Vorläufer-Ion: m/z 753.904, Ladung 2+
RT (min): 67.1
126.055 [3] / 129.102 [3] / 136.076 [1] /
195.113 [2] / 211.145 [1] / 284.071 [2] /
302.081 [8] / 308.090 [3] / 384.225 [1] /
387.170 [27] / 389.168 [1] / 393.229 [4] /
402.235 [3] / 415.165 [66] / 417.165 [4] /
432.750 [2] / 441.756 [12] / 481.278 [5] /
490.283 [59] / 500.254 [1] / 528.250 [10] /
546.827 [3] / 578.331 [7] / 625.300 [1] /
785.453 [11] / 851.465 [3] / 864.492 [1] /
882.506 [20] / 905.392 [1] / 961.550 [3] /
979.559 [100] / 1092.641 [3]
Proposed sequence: C(pyrocam)SALLPPPGTKPTGK (0.40)
Measured neutral mass: 1505.793 Da
Ions assigned: 129.102 y1-18 | 195.113 internal PP | 211.145 internal LP | 284.071 b3-18 | 302.081 b3 | 384.225 y4-18 | 387.170 a4 | 393.229 y8^2 | 402.235 y4 | 415.165 b4 | 432.750 y9-18^2 | 441.756 y9^2 | 481.278 y10-18^2 | 490.283 y10^2 | 500.254 a5 | 528.250 b5 | 546.827 y11^2 | 578.331 internal PPPGTK | 625.300 b6 | 785.453 y8 | 864.492 y9-18 | 882.506 y9 | 961.550 y10-18 | 979.559 y10 | 1092.641 y11

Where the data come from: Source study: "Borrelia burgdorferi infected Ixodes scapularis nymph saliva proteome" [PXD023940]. Proteins were cut into peptides with trypsin. The spectra were recorded on Q Exactive.